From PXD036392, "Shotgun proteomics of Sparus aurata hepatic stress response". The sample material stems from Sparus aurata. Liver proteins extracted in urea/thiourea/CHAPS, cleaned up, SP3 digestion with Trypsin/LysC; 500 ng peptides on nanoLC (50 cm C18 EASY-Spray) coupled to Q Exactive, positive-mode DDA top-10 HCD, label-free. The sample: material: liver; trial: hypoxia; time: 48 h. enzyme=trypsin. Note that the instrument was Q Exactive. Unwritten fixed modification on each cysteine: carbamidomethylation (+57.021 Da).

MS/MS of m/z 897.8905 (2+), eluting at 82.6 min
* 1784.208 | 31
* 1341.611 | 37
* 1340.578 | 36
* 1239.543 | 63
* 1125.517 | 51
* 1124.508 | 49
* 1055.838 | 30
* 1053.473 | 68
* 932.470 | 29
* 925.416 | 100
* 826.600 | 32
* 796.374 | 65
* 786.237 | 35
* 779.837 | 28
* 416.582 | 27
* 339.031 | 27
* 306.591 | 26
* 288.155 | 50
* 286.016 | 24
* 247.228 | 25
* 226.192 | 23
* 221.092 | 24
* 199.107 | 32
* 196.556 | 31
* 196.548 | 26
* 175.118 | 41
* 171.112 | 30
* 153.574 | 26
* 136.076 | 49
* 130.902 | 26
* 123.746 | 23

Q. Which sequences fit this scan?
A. YGSFTDAQEACNYIR
Estimated probability: 0.99
Could also be: nothing close

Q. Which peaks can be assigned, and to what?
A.
ion	m/z
imm. Y	136.08
y1	175.12
b2	221.09
y6	796.37
y7	925.42
y8	1053.47
y9	1124.51
y9 M+1	1125.52
y10	1239.54
y11	1340.58

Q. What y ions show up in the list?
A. y1, y6, y7, y8, y9, y10 and y11.